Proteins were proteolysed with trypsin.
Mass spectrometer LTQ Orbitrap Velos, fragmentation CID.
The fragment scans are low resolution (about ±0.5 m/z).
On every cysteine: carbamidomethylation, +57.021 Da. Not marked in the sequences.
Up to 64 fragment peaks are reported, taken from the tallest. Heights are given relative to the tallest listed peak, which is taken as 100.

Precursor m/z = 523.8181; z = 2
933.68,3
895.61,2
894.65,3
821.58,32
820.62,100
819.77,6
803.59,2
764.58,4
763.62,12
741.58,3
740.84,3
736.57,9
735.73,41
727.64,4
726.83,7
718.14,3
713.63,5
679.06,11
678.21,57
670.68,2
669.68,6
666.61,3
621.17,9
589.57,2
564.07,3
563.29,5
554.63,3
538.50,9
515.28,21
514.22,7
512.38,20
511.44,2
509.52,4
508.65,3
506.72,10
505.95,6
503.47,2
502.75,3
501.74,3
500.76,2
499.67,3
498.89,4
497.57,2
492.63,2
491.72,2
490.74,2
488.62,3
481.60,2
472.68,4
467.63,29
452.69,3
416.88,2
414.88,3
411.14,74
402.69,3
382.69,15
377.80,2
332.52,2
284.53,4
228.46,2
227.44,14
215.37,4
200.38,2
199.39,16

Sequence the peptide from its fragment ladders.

With a charge of 2+, the precursor at m/z 523.8181 amounts to 1045.622 Da as a neutral molecule.

The y series is read from the C-terminus and starts from water plus a proton (19.018):
y ion 538.50: +519.48 = a stretch that the mass alone does not identify
y ion 666.61: +128.11 = K/Q
y ion 763.62: +97.01 = P
y ion 820.62: +57.00 = G
y ion 933.68: +113.06 = L/I
Interval from the last y ion to the full peptide (MH+): 112.95 = L/I

b series, reading in from the N-terminus, initial value a proton (1.007):
b2 227.44: +226.43 = a gap that may be E + P, or L/I + L/I (this step gives no order)
b3 284.53: +57.09 = G
b5 509.52: +224.99 = a gap that may be K/Q + P (this step gives no order)
b ion 894.65: +385.13 = a stretch that the mass alone does not identify
Spacing between the final b ion and MH+ minus water: 133.97 = a stretch that the mass alone does not identify

Partial sequence: LLGP(K/Q)<385.13><133.97>. L = Leu or Ile.

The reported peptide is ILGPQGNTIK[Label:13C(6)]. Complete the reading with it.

Gap 385.13 -> GNTI (385.196)
Gap 133.97 -> K[Label:13C(6)] (134.115)
The whole peptide comes to 1045.623 Da, against 1045.622 measured.

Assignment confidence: firm, 99%
Peak identities: {"a2": 199.39, "b2": 227.44, "b3": 284.53, "y7++": 382.69, "y8++": 411.14, "y9++": 467.63, "b5": 509.52, "prec-H2O++": 515.28, "y5": 538.50, "y6": 666.61, "y7": 763.62, "y8": 820.62, "y8 isotope": 821.58, "b9": 894.65, "b9 isotope": 895.61, "y9": 933.68}